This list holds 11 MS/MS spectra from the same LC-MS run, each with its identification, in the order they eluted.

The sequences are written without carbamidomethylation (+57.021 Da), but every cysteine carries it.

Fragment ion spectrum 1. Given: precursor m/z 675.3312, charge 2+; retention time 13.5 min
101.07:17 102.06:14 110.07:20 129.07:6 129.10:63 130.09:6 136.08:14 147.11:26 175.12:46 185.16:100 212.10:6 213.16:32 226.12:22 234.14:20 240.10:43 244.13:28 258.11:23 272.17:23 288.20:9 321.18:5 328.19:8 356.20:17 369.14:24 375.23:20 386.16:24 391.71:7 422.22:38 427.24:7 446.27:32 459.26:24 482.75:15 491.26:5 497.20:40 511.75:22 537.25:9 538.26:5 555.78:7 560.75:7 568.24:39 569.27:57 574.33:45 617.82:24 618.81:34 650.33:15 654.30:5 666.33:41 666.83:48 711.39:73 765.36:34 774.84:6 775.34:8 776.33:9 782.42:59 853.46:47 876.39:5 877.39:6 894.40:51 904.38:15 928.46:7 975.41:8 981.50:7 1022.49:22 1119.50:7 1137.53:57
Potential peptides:
* [Gln->pyro-Glu]-QQEQAAHQASLR	0.99
Calculated mass: 1348.6484 Da; Mass error: -0.4 ppm; Bonds covered: 10 of 11
Labelled peaks:
711.39 → y6
782.42 → y7
666.83 → precursor-NH3 2+
853.46 → y8
175.12 → y1
574.33 → y5
240.10 → b2
666.33 → precursor-H2O 2+
497.20 → b4
568.24 → b5
446.27 → y4
386.16 → QEQ internal
369.14 → b3
258.11 → QE internal
110.07 → H immonium
375.23 → y3
101.07 → Q immonium
356.20 → y6 2+
482.75 → y9-NH3 2+
904.38 → b8
102.06 → E immonium
288.20 → y2
776.33 → b7
975.41 → b9
555.78 → y10 2+
427.24 → y8 2+
391.71 → y7 2+
212.10 → a2
877.39 → a8 M+1
491.26 → y9 2+
876.39 → a8
Likely co-fragmented peptide: LVDKEDIDTSSK [z=2] - y1 147.11, b2 213.16, y2 234.14, y3 321.18, b3 328.19, y4 422.22, y5 537.25, y6 650.33, y7 765.36, y8 894.40, b8 928.46, y10 1137.53

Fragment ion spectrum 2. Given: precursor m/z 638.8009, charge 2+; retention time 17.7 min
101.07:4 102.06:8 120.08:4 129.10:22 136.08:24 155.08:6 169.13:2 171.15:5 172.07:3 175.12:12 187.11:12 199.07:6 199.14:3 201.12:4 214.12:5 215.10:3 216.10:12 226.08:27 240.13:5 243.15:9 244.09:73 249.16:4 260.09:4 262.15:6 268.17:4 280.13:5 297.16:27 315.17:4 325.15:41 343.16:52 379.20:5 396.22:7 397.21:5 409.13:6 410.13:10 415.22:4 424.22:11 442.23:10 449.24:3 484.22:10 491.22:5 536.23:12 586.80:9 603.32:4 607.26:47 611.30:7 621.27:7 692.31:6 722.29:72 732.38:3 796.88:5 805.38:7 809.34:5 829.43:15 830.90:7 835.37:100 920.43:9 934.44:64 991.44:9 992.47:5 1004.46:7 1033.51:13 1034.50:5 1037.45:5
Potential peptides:
* ENVVLDANCSR	0.99
Calculated mass: 1275.5877 Da; Mass error: -0.4 ppm; Bonds covered: 8 of 10
Labelled peaks:
835.37 → y7
244.09 → b2
722.29 → y6
934.44 → y8
343.16 → b3
607.26 → y5
325.15 → b3-H2O
226.08 → b2-H2O
1033.51 → y9
175.12 → y1
536.23 → y4
216.10 → a2
424.22 → b4-H2O
442.23 → b4
102.06 → a1
262.15 → y2
171.15 → VV-CO internal
214.12 → NV internal
315.17 → a3
199.14 → VV internal

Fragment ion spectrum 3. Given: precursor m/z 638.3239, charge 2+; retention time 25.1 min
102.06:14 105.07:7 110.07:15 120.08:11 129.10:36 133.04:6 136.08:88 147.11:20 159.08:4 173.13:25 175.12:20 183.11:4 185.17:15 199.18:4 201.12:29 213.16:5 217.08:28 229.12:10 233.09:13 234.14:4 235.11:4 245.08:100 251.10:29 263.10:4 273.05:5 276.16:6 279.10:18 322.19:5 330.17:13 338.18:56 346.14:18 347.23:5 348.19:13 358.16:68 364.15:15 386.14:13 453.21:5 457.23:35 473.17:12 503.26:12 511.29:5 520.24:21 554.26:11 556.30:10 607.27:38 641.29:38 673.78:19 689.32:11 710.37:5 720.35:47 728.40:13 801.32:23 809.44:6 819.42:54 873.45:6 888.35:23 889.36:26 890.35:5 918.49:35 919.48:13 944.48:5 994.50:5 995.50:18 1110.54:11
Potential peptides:
* DEIVVLSGDNSK	0.99
Calculated mass: 1274.6354 Da; Mass error: -1.7 ppm; Bonds covered: 9 of 11
Labelled peaks:
245.08 → b2
358.16 → b3
819.42 → y8
720.35 → y7
607.27 → y6
129.10 → y1-H2O
918.49 → y9
457.23 → b4
217.08 → a2
520.24 → y5
147.11 → y1
102.06 → E immonium
330.17 → a3
348.19 → y3
556.30 → b5
234.14 → y2
Likely co-fragmented peptide: YDGEDLAYTVK [z=2] - b2 279.10, y3 347.23, y7 809.44, y9 995.50, y10 1110.54

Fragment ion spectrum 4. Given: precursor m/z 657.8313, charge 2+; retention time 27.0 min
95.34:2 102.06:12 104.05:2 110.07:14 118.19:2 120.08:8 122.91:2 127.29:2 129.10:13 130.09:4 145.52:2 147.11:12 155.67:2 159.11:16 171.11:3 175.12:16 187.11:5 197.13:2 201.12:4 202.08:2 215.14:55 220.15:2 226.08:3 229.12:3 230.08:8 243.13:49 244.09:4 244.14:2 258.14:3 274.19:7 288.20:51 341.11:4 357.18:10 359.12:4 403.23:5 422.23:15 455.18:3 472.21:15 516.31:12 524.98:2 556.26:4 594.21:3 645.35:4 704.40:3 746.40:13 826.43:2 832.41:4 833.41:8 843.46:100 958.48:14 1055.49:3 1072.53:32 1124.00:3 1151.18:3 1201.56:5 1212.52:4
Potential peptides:
* LENDPTELDLR	0.99
Calculated mass: 1313.6463 Da; Mass error: +1.3 ppm; Bonds covered: 10 of 10
Labelled peaks:
843.46 → y7
215.14 → a2
288.20 → y2
243.13 → b2
1072.53 → y9
175.12 → y1
422.23 → y7 2+
472.21 → b4
958.48 → y8
746.40 → y6
102.06 → E immonium
516.31 → y4
357.18 → b3
230.08 → ND internal
403.23 → y3
1201.56 → y10
556.26 → PTELD internal
244.09 → EN internal
341.11 → END-H2O internal
359.12 → END internal
645.35 → y5
201.12 → LD-CO internal
229.12 → LD internal
226.08 → EN-H2O internal
1055.49 → y9-NH3
202.08 → ND-CO internal
826.43 → y7-NH3

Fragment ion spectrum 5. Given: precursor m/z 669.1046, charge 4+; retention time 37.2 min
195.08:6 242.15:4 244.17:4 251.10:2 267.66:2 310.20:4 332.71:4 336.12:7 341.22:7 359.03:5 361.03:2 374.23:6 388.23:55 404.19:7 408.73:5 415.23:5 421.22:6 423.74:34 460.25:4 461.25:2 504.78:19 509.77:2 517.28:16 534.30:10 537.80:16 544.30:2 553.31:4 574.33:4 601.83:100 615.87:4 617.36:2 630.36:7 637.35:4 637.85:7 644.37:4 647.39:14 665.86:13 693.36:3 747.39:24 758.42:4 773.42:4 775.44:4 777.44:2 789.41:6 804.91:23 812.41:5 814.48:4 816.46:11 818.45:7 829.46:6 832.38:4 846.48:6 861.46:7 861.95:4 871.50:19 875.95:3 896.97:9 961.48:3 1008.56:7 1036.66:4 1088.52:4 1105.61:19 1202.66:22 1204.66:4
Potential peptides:
* [Acetyl]-M[Oxidation]LSHLLQALDYGAPPHGGIALGLDR	0.90
Calculated mass: 2672.3745 Da; Mass error: +5.5 ppm; Bonds covered: 12 of 24
Labelled peaks:
601.83 → y12 2+
747.39 → y15 2+
804.91 → y16 2+
1202.66 → y12
1105.61 → y11
871.50 → y9
504.78 → y10 2+
665.86 → y14 2+
896.97 → y18 2+
1008.56 → y10
336.12 → DYG internal
644.37 → y6
460.25 → y4
242.15 → LQ internal
814.48 → y8
553.31 → y11 2+
637.35 → y13 2+
544.30 → y11-H2O 2+

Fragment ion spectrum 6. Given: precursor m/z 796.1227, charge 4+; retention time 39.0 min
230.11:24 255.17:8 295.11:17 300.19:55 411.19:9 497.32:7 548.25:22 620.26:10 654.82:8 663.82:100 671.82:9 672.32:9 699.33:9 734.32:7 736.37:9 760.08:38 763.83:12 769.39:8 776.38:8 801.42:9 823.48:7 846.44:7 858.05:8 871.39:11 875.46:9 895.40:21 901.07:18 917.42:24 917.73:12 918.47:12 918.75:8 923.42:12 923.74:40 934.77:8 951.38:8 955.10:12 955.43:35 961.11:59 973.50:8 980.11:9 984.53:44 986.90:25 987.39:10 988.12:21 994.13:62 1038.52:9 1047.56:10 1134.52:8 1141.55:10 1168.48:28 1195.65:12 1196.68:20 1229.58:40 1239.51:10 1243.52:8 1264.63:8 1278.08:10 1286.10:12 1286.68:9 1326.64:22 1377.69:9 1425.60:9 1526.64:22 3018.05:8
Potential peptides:
* SLVLQRPQTWADCVTWACHHWHTQY isolated at M+1	0.90
Calculated mass: 3179.4607 Da; Bonds covered: 11 of 24
Labelled peaks:
994.13 → y23 3+
961.11 → y22 3+
300.19 → b3
1168.48 → y8
548.25 → y4
1526.64 → y11
763.83 → y11 2+
923.42 → y21 3+
871.39 → y6
1239.51 → y9
620.26 → y9 2+
411.19 → y3
1425.60 → y10
769.39 → b13-H2O 2+
497.32 → VLQR internal
734.32 → y5

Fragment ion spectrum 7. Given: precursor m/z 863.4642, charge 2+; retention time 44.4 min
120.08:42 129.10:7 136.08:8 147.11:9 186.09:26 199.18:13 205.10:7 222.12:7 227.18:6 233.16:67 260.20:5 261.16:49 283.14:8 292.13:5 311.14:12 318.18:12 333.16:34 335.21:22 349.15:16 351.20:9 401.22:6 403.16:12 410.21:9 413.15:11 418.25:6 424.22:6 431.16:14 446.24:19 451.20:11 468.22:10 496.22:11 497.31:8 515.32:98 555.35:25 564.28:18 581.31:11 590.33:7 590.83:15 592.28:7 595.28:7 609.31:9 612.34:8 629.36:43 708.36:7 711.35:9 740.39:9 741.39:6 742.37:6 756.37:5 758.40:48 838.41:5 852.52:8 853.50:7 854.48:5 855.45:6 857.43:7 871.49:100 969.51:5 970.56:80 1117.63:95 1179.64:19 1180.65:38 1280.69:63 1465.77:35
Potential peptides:
* LFGQYFVLENPGTIK	0.99
Calculated mass: 1724.9138 Da; Mass error: +0.1 ppm; Bonds covered: 11 of 14
Labelled peaks:
871.49 → y8
515.32 → y5
1117.63 → y10
970.56 → y9
233.16 → a2
1280.69 → y11
261.16 → b2
758.40 → y7
629.36 → y6
120.08 → F immonium
1465.77 → y13
333.16 → FGQ internal
186.09 → GQ internal
446.24 → b4
349.15 → GQY internal
311.14 → YF internal
318.18 → b3
496.22 → FGQY internal
410.21 → YFV internal
740.39 → y7-H2O
147.11 → y1
612.34 → y6-NH3
497.31 → y5-H2O
136.08 → Y immonium
283.14 → YF-CO internal
129.10 → y1-H2O
205.10 → FG internal
592.28 → b5-NH3
260.20 → y2
838.41 → b7-NH3
292.13 → QY internal
756.37 → b6

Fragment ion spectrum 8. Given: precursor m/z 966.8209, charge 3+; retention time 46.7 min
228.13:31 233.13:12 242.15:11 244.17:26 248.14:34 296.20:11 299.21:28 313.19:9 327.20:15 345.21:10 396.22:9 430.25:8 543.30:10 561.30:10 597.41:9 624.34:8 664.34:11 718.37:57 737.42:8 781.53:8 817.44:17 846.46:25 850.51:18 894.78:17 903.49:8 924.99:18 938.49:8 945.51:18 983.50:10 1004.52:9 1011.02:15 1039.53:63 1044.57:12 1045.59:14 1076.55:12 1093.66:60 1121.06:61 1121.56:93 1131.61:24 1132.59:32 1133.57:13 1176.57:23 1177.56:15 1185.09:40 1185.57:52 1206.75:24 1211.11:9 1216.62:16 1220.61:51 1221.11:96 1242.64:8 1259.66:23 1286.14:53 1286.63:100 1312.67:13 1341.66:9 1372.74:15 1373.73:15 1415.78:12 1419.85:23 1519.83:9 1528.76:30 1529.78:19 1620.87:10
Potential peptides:
* GLGVMAQYGGDNYRPFCTEALPLLVR isolated at M+1	0.90
Calculated mass: 2896.4364 Da; Bonds covered: 11 of 25
Labelled peaks:
1221.11 → y21 2+ M+1
1121.56 → y19 2+ M+1
1039.53 → y18 2+
1121.06 → y19 2+
1286.14 → y22 2+
1220.61 → y21 2+
1185.09 → y20 2+
228.13 → b3
299.21 → y5 2+
1176.57 → y20-NH3 2+
924.99 → y15 2+
327.20 → b4
1011.02 → y17 2+
1415.78 → y12
597.41 → y5
781.53 → y7

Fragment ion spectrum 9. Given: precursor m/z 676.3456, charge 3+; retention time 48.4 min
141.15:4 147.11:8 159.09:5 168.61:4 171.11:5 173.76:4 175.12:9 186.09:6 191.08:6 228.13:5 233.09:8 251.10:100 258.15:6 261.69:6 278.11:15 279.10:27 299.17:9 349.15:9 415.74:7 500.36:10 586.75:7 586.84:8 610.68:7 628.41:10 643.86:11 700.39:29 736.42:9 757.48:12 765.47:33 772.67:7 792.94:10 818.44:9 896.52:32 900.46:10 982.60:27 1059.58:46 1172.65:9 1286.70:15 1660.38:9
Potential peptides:
* DYYNALNLYMHQVLIR isolated at M+1	0.90
Calculated mass: 2025.0142 Da; Bonds covered: 11 of 15
Labelled peaks:
251.10 → a2
1059.58 → y8
765.47 → y6
896.52 → y7
700.39 → y11 2+
279.10 → b2
278.11 → YN internal
1286.70 → y10
643.86 → y10 2+
792.94 → y13 2+
628.41 → y5
500.36 → y4
299.17 → NAL internal
1172.65 → y9
175.12 → y1
349.15 → YNA internal
586.84 → y9 2+
186.09 → NA internal
228.13 → LN internal

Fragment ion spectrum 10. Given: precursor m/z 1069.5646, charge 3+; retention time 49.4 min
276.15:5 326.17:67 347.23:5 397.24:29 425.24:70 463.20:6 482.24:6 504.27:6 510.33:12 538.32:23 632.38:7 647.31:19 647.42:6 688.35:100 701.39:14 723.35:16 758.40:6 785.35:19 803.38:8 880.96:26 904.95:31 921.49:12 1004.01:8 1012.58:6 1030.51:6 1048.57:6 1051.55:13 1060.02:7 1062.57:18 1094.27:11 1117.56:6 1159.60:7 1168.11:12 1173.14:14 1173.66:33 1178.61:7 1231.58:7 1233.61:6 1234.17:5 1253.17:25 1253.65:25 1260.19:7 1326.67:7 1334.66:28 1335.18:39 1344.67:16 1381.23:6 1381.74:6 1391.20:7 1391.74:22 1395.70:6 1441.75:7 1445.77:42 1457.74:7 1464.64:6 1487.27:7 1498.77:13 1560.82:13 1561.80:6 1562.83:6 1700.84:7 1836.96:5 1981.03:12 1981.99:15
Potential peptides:
* PLDVIYGISLQGLHNQLLNSNLDPSEVEK isolated at M+1	0.85
Calculated mass: 3204.6667 Da; Bonds covered: 15 of 28
Labelled peaks:
688.35 → y6
425.24 → b4
326.17 → b3
397.24 → a4
1334.66 → y24 2+
1253.17 → y23 2+
538.32 → b5
1344.67 → y12
701.39 → b6
510.33 → a5
1168.11 → y21 2+
1004.01 → y18 2+
803.38 → y7
1391.20 → y25 2+
1159.60 → y21-NH3 2+
1231.58 → y11
1326.67 → y12-H2O
1457.74 → y13
758.40 → b7
504.27 → y4
1030.51 → y9
276.15 → y2

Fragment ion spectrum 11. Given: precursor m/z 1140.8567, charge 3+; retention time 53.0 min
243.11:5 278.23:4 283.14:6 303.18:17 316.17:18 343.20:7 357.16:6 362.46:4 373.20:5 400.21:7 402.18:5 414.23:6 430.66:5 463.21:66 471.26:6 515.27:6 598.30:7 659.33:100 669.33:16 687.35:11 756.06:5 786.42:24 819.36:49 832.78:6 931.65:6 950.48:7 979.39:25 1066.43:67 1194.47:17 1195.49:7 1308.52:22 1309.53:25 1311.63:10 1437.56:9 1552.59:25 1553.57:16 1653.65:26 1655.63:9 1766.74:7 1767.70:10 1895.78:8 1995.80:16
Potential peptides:
* AMLAGATAVYSQFITQLTDENQSCCPVCQR isolated at M+1	0.90
Calculated mass: 3418.5414 Da; Bonds covered: 18 of 29
Labelled peaks:
659.33 → y5
1066.43 → y8
463.21 → y3
819.36 → y6
1653.65 → y13
979.39 → y7
1552.59 → y12
786.42 → b9
1308.52 → y10
316.17 → b3
1194.47 → y9
303.18 → y2
1995.80 → y16
669.33 → b8-H2O
687.35 → b8
1311.63 → b13
1437.56 → y11
598.30 → b7-H2O
343.20 → ITQ internal
1766.74 → y14
357.16 → CPV internal
515.27 → b6
243.11 → NQ internal

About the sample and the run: Biological source: Homo sapiens. Recorded for this sample: run type: fraction series; strain: Hep3B; material: cells; health: hepatocellular carcinoma; method: Q Exactive, data-dependent LC-MS/MS; fraction: fraction 18. Fragmentation by HCD.